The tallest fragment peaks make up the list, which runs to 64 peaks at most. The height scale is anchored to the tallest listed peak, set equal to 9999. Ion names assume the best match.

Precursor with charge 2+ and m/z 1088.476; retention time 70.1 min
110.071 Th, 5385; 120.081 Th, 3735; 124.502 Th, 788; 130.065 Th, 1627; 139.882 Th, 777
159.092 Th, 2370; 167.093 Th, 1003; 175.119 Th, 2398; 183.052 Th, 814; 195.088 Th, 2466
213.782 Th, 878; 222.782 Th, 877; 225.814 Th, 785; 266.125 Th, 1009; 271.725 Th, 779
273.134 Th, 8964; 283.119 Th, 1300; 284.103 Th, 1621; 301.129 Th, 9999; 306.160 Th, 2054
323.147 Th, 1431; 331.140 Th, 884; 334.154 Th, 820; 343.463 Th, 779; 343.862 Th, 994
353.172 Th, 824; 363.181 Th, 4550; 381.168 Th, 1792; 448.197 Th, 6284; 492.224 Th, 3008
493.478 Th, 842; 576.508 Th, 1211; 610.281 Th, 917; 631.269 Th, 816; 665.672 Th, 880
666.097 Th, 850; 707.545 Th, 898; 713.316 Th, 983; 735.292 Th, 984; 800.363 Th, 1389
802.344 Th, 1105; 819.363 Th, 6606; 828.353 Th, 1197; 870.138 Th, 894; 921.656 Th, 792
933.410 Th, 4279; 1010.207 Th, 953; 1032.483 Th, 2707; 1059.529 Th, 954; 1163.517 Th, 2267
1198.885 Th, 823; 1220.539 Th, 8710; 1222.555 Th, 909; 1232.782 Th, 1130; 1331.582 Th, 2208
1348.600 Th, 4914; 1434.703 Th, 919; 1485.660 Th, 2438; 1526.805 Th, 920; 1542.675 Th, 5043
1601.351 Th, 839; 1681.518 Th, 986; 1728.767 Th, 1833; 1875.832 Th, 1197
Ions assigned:
y1 +R 175.12
y2 +M 306.16
y3 +G 363.18
y4 +E 492.22
y7 +PTE 819.36
y8 +N 933.41
y9 +V 1032.48
y10 +M 1163.52
y11 +G 1220.54
y12 +Q 1348.60
y13 +H 1485.66
y14 +G 1542.68
y15 +W 1728.77
y16 +F 1875.83
b2 +NW 301.13
b3 +F 448.20
b6 +WGH 828.35
y7-NH3 802.34
y12-NH3 1331.58
b2-H2O 283.12
b2-NH3 284.10
a2 273.13
a6 800.36
internal GH-CO 167.09
internal GH 195.09
internal HQ 266.13
internal GHQ 323.15
internal WF 334.15
internal WGH 381.17
immonium H 110.07
immonium F 120.08
immonium W 159.09
First choice: NWFWGHQGMVNPTEEGMR (99%)
Formula: C96H134N28O27S2; Bond coverage: 14 of 17; Species: Homo sapiens; Order not shown by the fragments: N1-W2, P12-E14

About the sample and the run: The sample originates from Homo sapiens. Digestion enzyme: trypsin. Tandem mass spectra were obtained by HCD.